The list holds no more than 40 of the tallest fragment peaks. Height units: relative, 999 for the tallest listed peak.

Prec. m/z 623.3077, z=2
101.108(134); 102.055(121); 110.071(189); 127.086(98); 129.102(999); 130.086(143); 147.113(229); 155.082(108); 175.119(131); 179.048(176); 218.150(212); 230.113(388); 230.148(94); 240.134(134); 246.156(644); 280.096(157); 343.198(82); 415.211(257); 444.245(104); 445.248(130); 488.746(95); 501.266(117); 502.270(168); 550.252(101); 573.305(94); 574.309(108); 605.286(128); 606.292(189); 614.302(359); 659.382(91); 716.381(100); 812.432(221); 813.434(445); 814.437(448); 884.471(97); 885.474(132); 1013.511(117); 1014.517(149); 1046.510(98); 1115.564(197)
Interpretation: QAEEENELRK
Estimated confidence: 90%
PTMs: none; Elemental formula: C50H84N16O21; Error: +0.9 ppm; Share of listed intensity explained: 28%; Backbone bonds with an ion: 3 of 9; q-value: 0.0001; Protein: Formin-like protein 2 (Fmnl2, A2APV2); Protein positions: 982-991; Taxon: Mus musculus; Precursor neutral mass: 1244.601 Da; Stretches of unproven order: Q1-A2, N6-R9
Fragment assignments:
101.108(134) "Imm-K"; 102.055(121) "Imm-E"; 110.071(189) "?"; 127.086(98) "?"; 129.102(999) "y1-H2O+"; 130.086(143) "y1-NH3+"; 147.113(229) "y1+"; 155.082(108) "?"; 175.119(131) "?"; 179.048(176) "?"; 218.150(212) "?"; 230.113(388) "?"; 230.148(94) "?"; 240.134(134) "?"; 246.156(644) "?"; 280.096(157) "?"; 343.198(82) "?"; 415.211(257) "?"; 444.245(104) "?"; 445.248(130) "?"; 488.746(95) "?"; 501.266(117) "?"; 502.270(168) "?"; 550.252(101) "b9++"; 573.305(94) "?"; 574.309(108) "?"; 605.286(128) "?"; 606.292(189) "?"; 614.302(359) "prec-H2O++"; 659.382(91) "y5+"; 716.381(100) "?"; 812.432(221) "?"; 813.434(445) "?"; 814.437(448) "?"; 884.471(97) "?"; 885.474(132) "?"; 1013.511(117) "?"; 1014.517(149) "?"; 1046.510(98) "y8+"; 1115.564(197) "?"

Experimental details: Sample source (organism): Mus musculus. Sample details: genotype: wild type. The proteins were cleaved with trypsin. MS instrument: Q Exactive Plus | fragmentation: HCD.